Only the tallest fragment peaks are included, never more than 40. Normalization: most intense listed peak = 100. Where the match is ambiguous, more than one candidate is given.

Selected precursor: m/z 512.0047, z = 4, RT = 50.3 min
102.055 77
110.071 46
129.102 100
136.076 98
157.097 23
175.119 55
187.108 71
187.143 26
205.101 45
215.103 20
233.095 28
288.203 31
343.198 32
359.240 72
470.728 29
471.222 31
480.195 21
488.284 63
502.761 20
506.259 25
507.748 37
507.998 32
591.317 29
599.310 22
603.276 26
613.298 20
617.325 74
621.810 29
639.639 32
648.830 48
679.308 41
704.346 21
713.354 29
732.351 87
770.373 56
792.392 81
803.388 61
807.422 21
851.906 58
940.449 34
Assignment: KDVYNEDKLHADEEALR (0.99)
PTMs: none; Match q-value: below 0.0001; Measured neutral mass: 2043.990 Da; Order not fixed by the main ion series: D2-V3, K8-L9
Fragment matches:
- 175.119: y1
- 288.203: y2
- 359.240: y3
- 488.284: y4
- 617.325: y5
- 732.351: y6
- 803.388: y7
- 940.449: y8
- 470.728: y8++
- 591.317: y10++
- 648.830: y11++
- 713.354: y12++
- 770.373: y13++
- 851.906: y14++
- 639.639: y16+++
- 343.198: b3
- 506.259: b4
- 621.810: b10++
- 599.310: y5-H2O
- 704.346: y12-H2O++
- 603.276: b5-NH3
- 613.298: b10-NH3++
- 507.748: parent-NH3++++
- 187.108: int. DV-CO
- 215.103: int. DV
- 102.055: Imm-E
- 110.071: Imm-H
- 136.076: Imm-Y
- 507.998: parent-NH3++++ isotope

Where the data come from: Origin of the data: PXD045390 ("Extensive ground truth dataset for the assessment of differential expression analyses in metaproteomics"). Digested with trypsin. Tandem mass spectra were obtained on Orbitrap Exploris 480 by means of HCD fragmentation.